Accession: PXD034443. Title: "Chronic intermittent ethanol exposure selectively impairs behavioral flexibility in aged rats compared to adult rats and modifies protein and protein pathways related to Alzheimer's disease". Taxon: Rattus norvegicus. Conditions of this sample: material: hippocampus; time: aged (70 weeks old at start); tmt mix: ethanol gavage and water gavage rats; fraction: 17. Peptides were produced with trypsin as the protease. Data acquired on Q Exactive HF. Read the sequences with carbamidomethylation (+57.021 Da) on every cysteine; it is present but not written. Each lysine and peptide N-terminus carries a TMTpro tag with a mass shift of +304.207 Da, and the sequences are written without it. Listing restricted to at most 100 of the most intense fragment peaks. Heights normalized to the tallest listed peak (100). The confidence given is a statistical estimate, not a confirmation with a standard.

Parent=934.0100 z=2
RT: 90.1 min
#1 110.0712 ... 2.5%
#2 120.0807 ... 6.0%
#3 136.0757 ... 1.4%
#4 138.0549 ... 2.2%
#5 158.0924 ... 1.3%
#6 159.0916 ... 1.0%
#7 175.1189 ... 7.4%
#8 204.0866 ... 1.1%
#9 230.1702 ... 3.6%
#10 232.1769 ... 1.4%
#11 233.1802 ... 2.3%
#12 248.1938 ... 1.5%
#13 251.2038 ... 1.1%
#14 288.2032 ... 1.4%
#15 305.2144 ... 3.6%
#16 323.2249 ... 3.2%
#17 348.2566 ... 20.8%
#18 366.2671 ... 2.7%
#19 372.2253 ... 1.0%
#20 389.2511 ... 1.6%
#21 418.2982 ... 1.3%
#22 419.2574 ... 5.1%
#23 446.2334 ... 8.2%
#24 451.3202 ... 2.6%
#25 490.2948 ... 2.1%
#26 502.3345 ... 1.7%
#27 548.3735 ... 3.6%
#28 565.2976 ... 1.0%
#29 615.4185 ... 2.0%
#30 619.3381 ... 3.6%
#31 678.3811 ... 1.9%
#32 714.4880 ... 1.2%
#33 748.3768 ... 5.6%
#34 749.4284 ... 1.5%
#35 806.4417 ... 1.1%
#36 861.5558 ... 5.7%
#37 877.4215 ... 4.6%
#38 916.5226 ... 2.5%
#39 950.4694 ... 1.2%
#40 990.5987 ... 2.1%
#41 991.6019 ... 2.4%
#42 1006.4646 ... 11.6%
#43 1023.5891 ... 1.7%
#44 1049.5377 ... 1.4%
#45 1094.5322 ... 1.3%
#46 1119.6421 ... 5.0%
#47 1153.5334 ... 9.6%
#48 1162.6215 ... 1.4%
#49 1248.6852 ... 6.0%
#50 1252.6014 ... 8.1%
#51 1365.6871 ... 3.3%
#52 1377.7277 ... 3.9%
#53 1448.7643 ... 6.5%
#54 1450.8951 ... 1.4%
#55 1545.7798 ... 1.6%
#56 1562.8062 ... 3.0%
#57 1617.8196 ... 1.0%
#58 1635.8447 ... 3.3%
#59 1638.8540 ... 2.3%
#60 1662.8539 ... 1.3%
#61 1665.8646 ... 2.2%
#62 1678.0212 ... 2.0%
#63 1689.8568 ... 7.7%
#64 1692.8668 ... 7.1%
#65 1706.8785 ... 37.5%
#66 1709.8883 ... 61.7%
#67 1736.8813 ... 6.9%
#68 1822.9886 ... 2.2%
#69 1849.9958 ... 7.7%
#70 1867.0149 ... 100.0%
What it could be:
* NAEEEEFVLLTLR	0.99
Monoisotopic mass: 1866.0059 Da | Precursor mass error: -0.3 ppm | Bonds covered: 12 of 12 | From protein: Interleukin-1 receptor accessory protein (Il1rap, Q63621) | Measured neutral mass: 1866.005 Da | Residues the ladder does not order: none
Peak labels:
120.0807: imm. F
158.0924: y1-NH3+
175.1189: y1+
288.2032: y2+
305.2144: whole tag
372.2253: y3-NH3+
389.2511: y3+
419.2574: b1+
490.2948: b2+
502.3345: y4+
615.4185: y5+
619.3381: b3+
714.4880: y6+
748.3768: b4+
861.5558: y7+
877.4215: b5+
990.5987: y8+
991.6019: y8+ iso1
1006.4646: b6+
1119.6421: y9+
1153.5334: b7+
1248.6852: y10+
1252.6014: b8+
1365.6871: b9+
1377.7277: y11+
1448.7643: y12+
1867.0149: precursor+